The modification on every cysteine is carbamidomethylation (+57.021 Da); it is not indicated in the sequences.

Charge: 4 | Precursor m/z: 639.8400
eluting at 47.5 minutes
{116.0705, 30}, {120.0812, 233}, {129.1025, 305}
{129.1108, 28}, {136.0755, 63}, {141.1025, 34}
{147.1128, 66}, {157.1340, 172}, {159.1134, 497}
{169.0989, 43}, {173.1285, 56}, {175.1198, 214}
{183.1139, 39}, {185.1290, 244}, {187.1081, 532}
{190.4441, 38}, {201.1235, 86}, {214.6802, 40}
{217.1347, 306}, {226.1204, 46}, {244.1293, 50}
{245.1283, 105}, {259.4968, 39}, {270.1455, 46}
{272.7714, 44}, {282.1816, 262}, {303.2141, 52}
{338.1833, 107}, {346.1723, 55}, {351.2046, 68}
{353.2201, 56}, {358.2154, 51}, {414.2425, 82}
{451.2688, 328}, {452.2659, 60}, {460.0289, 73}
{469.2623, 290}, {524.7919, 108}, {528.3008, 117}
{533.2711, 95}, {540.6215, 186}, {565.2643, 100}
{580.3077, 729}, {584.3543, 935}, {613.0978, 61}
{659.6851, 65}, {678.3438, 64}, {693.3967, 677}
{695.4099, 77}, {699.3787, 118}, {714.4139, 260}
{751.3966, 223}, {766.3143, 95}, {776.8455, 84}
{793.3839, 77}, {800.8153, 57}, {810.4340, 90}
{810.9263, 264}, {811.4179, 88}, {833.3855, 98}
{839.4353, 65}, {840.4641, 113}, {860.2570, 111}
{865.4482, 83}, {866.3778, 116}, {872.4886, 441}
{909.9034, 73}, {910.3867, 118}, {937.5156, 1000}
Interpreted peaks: 175.1198 is y1 +R, 338.1833 is y2 +Y, 451.2688 is y3 +L, 580.3077 is y4 +E, 693.3967 is y5 +L, 840.4641 is y6 +F, 937.5156 is y7 +P, 469.2623 is y7++, 751.3966 is y12++, 865.4482 is y14++ +DL, 584.3543 is b5, 699.3787 is b6 +D, 414.2425 is b7++ +K, 528.3008 is b9++ +DL, 810.4340 is b14++, 540.6215 is b14+++, 659.6851 is b17+++ +PFL, 217.1347 is int. PF-CO, 244.1293 is int. DK, 245.1283 is int. PF, 358.2154 is int. PFL, 120.0812 is imm. F, 136.0755 is imm. Y
Peptide: ARKLDDKDLFSKSDPFLELYR
Est. probability: 90%
Elemental formula: C116H182N30O35; Monoisotopic mass: 2555.3384 Da; Bond coverage: 11 of 20; Protein: Copine-7 (CPNE7, Q9UBL6); Residues: 238-258; Taxon: Homo sapiens

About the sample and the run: Origin (species): Homo sapiens. Proteins were proteolysed with trypsin. The fragmentation method was HCD.